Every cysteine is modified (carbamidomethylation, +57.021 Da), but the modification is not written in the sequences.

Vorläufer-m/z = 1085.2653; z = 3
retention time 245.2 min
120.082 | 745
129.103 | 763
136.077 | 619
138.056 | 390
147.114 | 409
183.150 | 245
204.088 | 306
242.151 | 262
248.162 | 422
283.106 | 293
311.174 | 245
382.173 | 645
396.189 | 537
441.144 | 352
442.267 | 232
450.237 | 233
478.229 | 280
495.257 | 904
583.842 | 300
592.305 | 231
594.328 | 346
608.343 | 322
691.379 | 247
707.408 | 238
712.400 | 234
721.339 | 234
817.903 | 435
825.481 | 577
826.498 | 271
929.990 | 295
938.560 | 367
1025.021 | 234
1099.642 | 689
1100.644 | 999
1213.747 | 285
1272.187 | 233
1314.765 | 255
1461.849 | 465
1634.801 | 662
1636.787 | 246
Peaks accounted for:
| m/z | ion |
|---|---|
| 147.114 | y_1 +K |
| 248.162 | y_2 +T |
| 721.339 | y_6 |
| 1634.801 | y_14 |
| 817.903 | y_14++ |
| 442.267 | b_4 |
| 712.400 | b_7 +AAQ |
| 825.481 | b_8 +I |
| 938.560 | b_9 +I |
| 583.842 | b_11++ +ID |
| 129.103 | y_1-H2O |
Candidate peptides:
#1 KALEAAQIIIDVLQLPMSKEELVEESQTK - 90%
Modified residues: none
Elemental formula: C143H245N35O48S
Calculated mass: 3252.7527 Da
Mass error: +6.6 ppm
Taxon: Homo sapiens
Neutral mass: 3252.774 Da
Stretches of unproven order: K1-E4, A5-Q7, I10-D11, V12-L15, P16-V23, E24-Q27

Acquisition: The sample was taken from Homo sapiens. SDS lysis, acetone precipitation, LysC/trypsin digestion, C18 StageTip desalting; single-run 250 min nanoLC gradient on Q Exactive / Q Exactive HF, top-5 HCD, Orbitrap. Experimental condition: material: cell line; strain: IOSE397. Digestion was done with trypsin. Method used for fragmentation: HCD.